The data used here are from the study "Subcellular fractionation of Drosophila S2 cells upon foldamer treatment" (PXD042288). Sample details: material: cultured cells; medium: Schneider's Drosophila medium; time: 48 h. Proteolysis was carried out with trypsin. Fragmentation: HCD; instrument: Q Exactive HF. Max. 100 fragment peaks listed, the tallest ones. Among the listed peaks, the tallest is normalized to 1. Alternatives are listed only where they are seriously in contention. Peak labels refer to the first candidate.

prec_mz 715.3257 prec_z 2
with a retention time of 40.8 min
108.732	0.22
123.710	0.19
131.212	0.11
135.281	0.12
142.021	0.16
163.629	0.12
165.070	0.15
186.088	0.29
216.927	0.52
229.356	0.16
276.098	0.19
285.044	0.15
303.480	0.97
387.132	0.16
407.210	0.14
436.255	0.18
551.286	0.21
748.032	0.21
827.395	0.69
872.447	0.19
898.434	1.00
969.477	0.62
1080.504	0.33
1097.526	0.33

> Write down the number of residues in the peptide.
Number of residues: 13.

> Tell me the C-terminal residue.
K (lysine).

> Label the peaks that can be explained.
436.255 is y4, 551.286 is y5 +D, 827.395 is y7 +FE, 898.434 is y8 +A, 969.477 is y9 +A, 1097.526 is y10 +Q, 186.088 is b2 +GQ, 1080.504 is y10-17

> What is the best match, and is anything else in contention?
GQM(ox)QAAFEDAAFK, secure

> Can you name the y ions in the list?
y4, y5, y7, y8, y9 and y10.